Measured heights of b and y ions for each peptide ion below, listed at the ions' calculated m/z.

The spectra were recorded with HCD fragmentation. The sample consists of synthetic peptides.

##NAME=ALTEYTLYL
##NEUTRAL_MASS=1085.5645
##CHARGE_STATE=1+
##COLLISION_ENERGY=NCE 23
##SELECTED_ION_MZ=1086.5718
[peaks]
[955.477, 999] b8;
[792.414, 825] b7;
[679.330, 655] b6;
[578.282, 313] b5;
[415.219, 136] b4

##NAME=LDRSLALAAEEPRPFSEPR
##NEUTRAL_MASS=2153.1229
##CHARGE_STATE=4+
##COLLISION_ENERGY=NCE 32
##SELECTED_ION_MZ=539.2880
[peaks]
[657.826, 999] y11^2;
[693.344, 991] y12^2;
[656.373, 769] b6;
[493.264, 659] y8^2;
[272.172, 569] y2;
[622.307, 558] y10^2;
[769.457, 269] b7;
[557.786, 264] y9^2;
[642.678, 185] y17^3;
[749.886, 143] y13^2;
[229.118, 133] b2;
[840.494, 130] b8;
[175.119, 119] y1;
[585.336, 111] b5;
[732.367, 86] y6;
[785.405, 76] y14^2;
[681.020, 64] y18^3;
[472.251, 54] b4;
[385.232, 53] b7^2;
[523.939, 51] y14^3;
[456.269, 47] b9^2;
[660.678, 39] b18^3;
[841.947, 37] y15^2;
[420.751, 37] b8^2;
[911.531, 28] b9;
[561.634, 28] y15^3;
[328.690, 24] b6^2;
[633.838, 22] b12^2

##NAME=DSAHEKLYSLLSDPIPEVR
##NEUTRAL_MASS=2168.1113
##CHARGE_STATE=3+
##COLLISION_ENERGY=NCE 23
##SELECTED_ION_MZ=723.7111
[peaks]
[730.357, 999] b13^2;
[710.420, 758] y6;
[912.479, 504] y8;
[629.327, 454] b11^2;
[572.785, 256] b10^2;
[500.283, 251] y4;
[672.843, 233] b12^2;
[825.446, 225] y7;
[355.713, 172] y6^2;
[835.425, 151] b15^2;
[1025.563, 103] y9;
[781.384, 90] b7;
[1459.706, 62] b13;
[175.119, 57] y1;
[778.883, 49] b14^2;
[1144.563, 47] b10;
[1257.647, 41] b11;
[513.285, 29] y9^2;
[413.227, 28] y7^2;
[613.367, 17] y5;
[569.827, 16] y10^2;
[516.243, 14] b9^2

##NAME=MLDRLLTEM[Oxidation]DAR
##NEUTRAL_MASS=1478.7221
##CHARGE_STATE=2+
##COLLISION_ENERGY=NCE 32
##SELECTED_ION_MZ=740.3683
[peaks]
[246.156, 999] y2;
[1234.581, 171] b10;
[175.119, 150] y1;
[560.793, 82] y9^2;
[972.518, 73] b8;
[1235.605, 66] y10;
[516.260, 50] b4;
[422.241, 49] b7^2;
[742.428, 41] b6;
[508.218, 28] y4;
[843.476, 28] b7;
[245.132, 27] b2;
[738.309, 21] y6;
[851.393, 19] y7;
[1305.618, 17] b11;
[361.183, 15] y3;
[1119.554, 15] b9;
[360.159, 14] b3;
[560.280, 13] b9^2

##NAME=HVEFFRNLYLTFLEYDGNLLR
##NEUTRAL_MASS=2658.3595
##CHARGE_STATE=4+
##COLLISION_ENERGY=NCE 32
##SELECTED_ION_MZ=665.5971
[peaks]
[710.872, 999] b11^2;
[572.352, 866] y5;
[687.378, 864] y6;
[850.442, 841] y7;
[660.348, 481] b10^2;
[784.406, 458] b12^2;
[979.484, 456] y8;
[603.806, 401] b9^2;
[905.470, 251] b14^2;
[840.948, 244] b13^2;
[841.441, 242] y20^3;
[237.135, 208] b2;
[522.275, 171] b8^2;
[175.119, 169] y1;
[288.203, 166] y2;
[515.330, 108] y4;
[425.725, 103] y7^2;
[401.287, 86] y3;
[1092.568, 67] y9;
[523.273, 47] b12^3;
[1206.605, 46] b9;
[344.193, 42] y6^2;
[1319.690, 37] b10;
[366.177, 35] b3

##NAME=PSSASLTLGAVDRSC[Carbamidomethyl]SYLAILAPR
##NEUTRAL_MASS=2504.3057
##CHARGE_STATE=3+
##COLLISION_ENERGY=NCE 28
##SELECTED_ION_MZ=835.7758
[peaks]
[1038.567, 999] y19^2;
[1161.118, 604] y22^2;
[1117.602, 459] y21^2;
[185.092, 354] b2;
[272.124, 167] b3;
[430.193, 160] b5;
[874.959, 143] y16^2;
[640.414, 137] y6;
[272.172, 100] y2;
[933.457, 99] b18^2;
[343.209, 99] y3;
[175.119, 97] y1;
[982.025, 95] y18^2;
[931.501, 92] y17^2;
[456.293, 78] y4;
[569.377, 68] y5;
[543.277, 53] b6

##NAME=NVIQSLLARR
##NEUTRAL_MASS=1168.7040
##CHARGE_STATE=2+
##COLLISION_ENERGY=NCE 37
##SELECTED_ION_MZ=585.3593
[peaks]
[214.119, 999] b2;
[175.119, 546] y1;
[478.804, 407] y8^2;
[843.516, 238] y7;
[327.203, 223] b3;
[715.457, 204] y6;
[956.600, 176] y8;
[528.338, 134] y9^2;
[422.262, 120] y7^2;
[995.600, 90] b9;
[515.341, 81] y4;
[628.425, 65] y5;
[402.257, 57] y3;
[358.232, 37] y6^2;
[542.293, 32] b5;
[331.220, 28] y2;
[455.261, 21] b4;
[314.716, 14] y5^2;
[768.461, 8] b7;
[839.499, 5] b8

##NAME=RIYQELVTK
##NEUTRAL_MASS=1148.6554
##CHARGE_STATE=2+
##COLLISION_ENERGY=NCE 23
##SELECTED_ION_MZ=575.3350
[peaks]
[902.509, 999] b7;
[248.160, 689] y2;
[1003.557, 347] b8;
[803.441, 336] b6;
[147.113, 319] y1;
[690.357, 253] b5;
[402.224, 170] b6^2;
[502.282, 142] b8^2

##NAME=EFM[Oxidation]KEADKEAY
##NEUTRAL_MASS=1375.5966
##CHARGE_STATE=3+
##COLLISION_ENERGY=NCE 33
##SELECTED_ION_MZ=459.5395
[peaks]
[182.081, 999] y1;
[625.283, 233] y5;
[510.256, 178] y4;
[253.118, 174] y2;
[696.320, 135] y6;
[477.232, 107] y8^2;
[550.750, 91] y9^2;
[825.362, 71] y7;
[498.229, 44] b8^2;
[598.269, 22] b10^2

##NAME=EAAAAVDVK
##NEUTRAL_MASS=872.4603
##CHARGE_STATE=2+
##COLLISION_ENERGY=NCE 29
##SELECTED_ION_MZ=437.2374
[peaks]
[531.314, 999] y5;
[460.277, 604] y4;
[602.351, 519] y6;
[361.208, 490] y3;
[673.388, 385] y7;
[147.113, 351] y1;
[246.181, 350] y2;
[201.087, 258] b2;
[272.124, 92] b3;
[744.425, 39] y8;
[301.679, 39] y6^2;
[343.161, 19] b4

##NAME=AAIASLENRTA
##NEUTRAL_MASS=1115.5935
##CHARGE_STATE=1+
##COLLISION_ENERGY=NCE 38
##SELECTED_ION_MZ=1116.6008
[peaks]
[256.166, 999] b3;
[461.247, 839] y4;
[1045.564, 712] y10;
[327.203, 408] b4;
[414.235, 407] b5;
[926.505, 251] b9;
[347.204, 201] y3;
[703.373, 93] y6;
[1027.553, 93] b10;
[143.081, 85] b2;
[790.405, 85] y7;
[590.289, 82] y5;
[527.319, 62] b6;
[656.361, 61] b7;
[974.527, 56] y9;
[861.442, 50] y8;
[191.103, 45] y2

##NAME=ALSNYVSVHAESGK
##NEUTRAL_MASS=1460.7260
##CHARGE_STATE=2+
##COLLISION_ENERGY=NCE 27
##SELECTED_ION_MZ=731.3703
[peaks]
[814.405, 999] y8;
[639.310, 974] y12^2;
[913.474, 812] y9;
[628.305, 382] y6;
[1277.612, 359] y12;
[1076.537, 297] y10;
[185.128, 261] b2;
[549.267, 237] b5;
[595.794, 224] y11^2;
[491.246, 212] y5;
[291.166, 167] y3;
[727.373, 161] y7;
[1190.580, 150] y11;
[695.852, 133] y13^2;
[420.209, 103] y4;
[1171.574, 100] b11;
[272.160, 80] b3;
[538.772, 75] y10^2;
[971.495, 70] b9;
[386.203, 69] b4;
[204.134, 67] y2;
[1042.532, 63] b10;
[648.335, 58] b6;
[147.113, 45] y1;
[1258.606, 20] b12;
[834.436, 13] b8;
[735.367, 13] b7;
[457.241, 13] y9^2

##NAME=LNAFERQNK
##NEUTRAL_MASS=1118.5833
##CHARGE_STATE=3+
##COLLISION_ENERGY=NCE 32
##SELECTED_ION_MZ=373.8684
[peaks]
[446.735, 999] y7^2;
[503.757, 820] y8^2;
[674.358, 711] y5;
[821.426, 702] y6;
[147.113, 699] y1;
[411.217, 660] y6^2;
[545.315, 297] y4;
[228.134, 271] b2;
[337.683, 187] y5^2;
[892.464, 157] y7;
[261.156, 116] y2